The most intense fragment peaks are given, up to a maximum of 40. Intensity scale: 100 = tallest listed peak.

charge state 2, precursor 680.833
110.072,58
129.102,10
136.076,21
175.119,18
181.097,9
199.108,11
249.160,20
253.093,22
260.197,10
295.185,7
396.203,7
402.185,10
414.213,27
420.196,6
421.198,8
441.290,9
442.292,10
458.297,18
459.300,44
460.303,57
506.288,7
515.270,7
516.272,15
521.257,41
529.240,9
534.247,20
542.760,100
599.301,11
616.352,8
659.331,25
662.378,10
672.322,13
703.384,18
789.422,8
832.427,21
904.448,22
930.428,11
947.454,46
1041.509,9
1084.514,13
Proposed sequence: YLHDESGLNR[Deamidated]R
Confidence in the match: low
Runners-up: YLHDESGLN[Deamidated]RR (low)
Localization is not certain.
From protein: Septin-2 (SEPTIN2, Q15019)
Taxon: Homo sapiens
Precursor neutral mass: 1359.651 Da
Fragment matches, taking the likeliest candidate: 110.072 (Imm-H), 136.076 (Imm-Y), 175.119 (y(1)+), 249.160 (a(2)+), 253.093 (int HD), 396.203 (b(3)-H2O+), 414.213 (b(3)+), 529.240 (b(4)+), 534.247 (y(9)-NH3++), 542.760 (y(9)++), 599.301 (y(10)++), 616.352 (y(5)+), 672.322 (parent-NH3++), 703.384 (y(6)+), 832.427 (y(7)+), 930.428 (y(8)-NH3+), 947.454 (y(8)+), 1084.514 (y(9)+)

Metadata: Sample origin: Homo sapiens. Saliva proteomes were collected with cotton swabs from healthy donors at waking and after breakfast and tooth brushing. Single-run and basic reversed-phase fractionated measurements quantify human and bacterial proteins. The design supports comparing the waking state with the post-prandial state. Conditions of this sample: material: saliva; clinical group: healthy; fraction: 5. Proteins were subjected to digestion with trypsin. Fragmentation | HCD.